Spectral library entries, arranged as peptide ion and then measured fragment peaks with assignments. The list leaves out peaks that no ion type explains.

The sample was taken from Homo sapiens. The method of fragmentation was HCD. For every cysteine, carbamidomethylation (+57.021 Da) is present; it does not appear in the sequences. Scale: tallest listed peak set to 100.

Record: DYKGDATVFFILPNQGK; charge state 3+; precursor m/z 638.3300
picco 120.081: 100 Imm-F
picco 129.102: 8 y1-H2O
picco 136.076: 7 Imm-Y
picco 204.135: 3 y2
picco 212.102: 5 PN internal
picco 219.149: 8 VF-CO internal
picco 233.165: 5 FI-CO internal
picco 247.144: 5 VF internal
picco 261.159: 3 FI internal
picco 267.149: 6 FF-CO internal
picco 295.144: 6 FF internal
picco 314.182: 3 y3-H2O
picco 315.164: 4 y3-NH3
picco 332.191: 5 y3
picco 340.161: 8 PNQ internal
picco 446.237: 4 y4
picco 526.261: 5 y5-NH3
picco 543.288: 52 y5
picco 656.372: 18 y6
picco 733.312: 7 b7-H2O
picco 751.325: 6 b7
picco 769.456: 11 y7
picco 850.394: 11 b8
picco 916.525: 3 y8
picco 997.463: 8 b9
picco 1144.525: 4 b10
Est. probability: 99%

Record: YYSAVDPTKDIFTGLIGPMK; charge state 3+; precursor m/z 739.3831
picco 120.081: 16 Imm-F
picco 129.102: 15 y1-H2O
picco 131.081: 3 SA-CO internal
picco 136.075: 100 Imm-Y
picco 147.112: 7 y1
picco 155.081: 3 GP internal
picco 159.076: 5 SA internal
picco 299.138: 52 a2
picco 327.133: 12 b2
picco 327.201: 6 PTK internal
picco 373.171: 3 SAVD internal
picco 375.205: 11 y3
picco 396.156: 6 b3-H2O
picco 414.165: 3 b3
picco 432.226: 28 y4
picco 442.228: 5 DPTK internal
picco 467.190: 4 b4-H2O
picco 545.308: 9 y5
picco 715.415: 11 y7
picco 750.414: 3 y14-H2O++
picco 759.419: 15 y14++
picco 816.464: 12 y8
picco 945.501: 16 y18++
picco 963.531: 15 y9
picco 1027.034: 3 y19++
picco 1076.620: 3 y10
picco 1140.519: 7 b10
picco 1191.649: 6 y11
picco 1517.824: 3 y14
Est. probability: 99%